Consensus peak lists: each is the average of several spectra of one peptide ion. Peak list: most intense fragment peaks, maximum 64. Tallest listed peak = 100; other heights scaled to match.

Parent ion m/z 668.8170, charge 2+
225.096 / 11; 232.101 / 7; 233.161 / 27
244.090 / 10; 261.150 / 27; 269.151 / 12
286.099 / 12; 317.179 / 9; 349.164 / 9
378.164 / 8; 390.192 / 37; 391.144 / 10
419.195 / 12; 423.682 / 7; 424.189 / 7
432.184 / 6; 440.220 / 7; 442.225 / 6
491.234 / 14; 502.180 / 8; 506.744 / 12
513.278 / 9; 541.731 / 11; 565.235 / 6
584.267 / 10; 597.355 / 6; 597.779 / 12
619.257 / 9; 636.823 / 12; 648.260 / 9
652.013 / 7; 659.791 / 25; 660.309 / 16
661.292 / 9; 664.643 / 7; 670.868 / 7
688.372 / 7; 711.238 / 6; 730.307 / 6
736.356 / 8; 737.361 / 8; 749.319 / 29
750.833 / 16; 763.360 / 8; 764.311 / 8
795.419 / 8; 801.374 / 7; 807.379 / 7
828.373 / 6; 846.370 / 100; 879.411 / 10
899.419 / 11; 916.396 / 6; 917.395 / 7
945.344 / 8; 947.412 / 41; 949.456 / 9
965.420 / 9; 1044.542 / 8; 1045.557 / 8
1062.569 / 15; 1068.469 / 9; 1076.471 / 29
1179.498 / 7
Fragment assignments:
* 349.164 = y3 +SDK
* 565.235 = y5 +TD
* 749.319 = y7 +PS
* 846.370 = y8 +P
* 423.682 = y8++
* 947.412 = y9 +T
* 1076.471 = y10 +E
* 261.150 = b2 +IF
* 390.192 = b3 +E
* 491.234 = b4 +T
* 828.373 = y8-H2O
* 233.161 = a2
* 659.791 = prec-H2O++
* 660.309 = prec-NH3++
* 378.164 = internal-FET
* 391.144 = internal-STDS
* 424.189 = y8++ 13C
Proposed peptide: IFETPPSTDSDK
Est. probability: 99%
Mods: none
Formula: C58H89N13O23

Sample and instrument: Species sampled: Zea mays. Which fragmentation method? CID.